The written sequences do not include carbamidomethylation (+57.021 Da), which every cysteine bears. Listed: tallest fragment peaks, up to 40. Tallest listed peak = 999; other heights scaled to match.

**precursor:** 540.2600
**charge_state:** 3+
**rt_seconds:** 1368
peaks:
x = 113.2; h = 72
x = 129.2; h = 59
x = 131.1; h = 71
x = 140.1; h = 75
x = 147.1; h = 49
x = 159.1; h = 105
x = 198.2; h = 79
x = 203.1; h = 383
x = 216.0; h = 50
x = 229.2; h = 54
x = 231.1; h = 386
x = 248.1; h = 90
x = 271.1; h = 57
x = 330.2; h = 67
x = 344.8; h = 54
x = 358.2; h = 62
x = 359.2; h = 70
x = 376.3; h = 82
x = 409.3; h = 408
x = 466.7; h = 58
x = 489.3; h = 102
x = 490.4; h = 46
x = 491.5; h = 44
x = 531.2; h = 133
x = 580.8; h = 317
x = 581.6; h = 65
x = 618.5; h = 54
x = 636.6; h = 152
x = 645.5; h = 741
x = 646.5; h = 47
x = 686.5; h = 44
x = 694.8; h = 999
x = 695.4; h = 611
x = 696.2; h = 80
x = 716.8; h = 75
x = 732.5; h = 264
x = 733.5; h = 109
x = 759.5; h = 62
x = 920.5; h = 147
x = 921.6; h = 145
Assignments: 203.1 a2; 231.1 b2; 330.2 b3; 409.3 y7++; 531.2 y9++; 580.8 y10++; 636.6 y11-H2O++ or y11-NH3++; 645.5 y11++; 694.8 y12++; 759.5 y13++
Best match: TEVEVEDERGNVSR
Estimated confidence: almost certain
Formula: C64H107N21O28
Mass error: -0.8 ppm
Intensity explained: 56%
Bond coverage: 6 of 13
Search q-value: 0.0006
Residues whose order the peaks leave open: E6-D7, E8-R14

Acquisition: The specimen is from Methylorubrum extorquens PA1. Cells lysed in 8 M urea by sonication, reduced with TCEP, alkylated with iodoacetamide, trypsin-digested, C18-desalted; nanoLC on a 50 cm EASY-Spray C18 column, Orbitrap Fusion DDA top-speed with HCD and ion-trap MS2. Sample conditions: strain: PA1; material: bacterial cells; setting: in planta (Arabidopsis thaliana phyllosphere). The protein sample was treated with trypsin for digestion. Which instrument and fragmentation? Orbitrap Fusion and HCD. The fragment scans are low resolution (about ±0.5 m/z).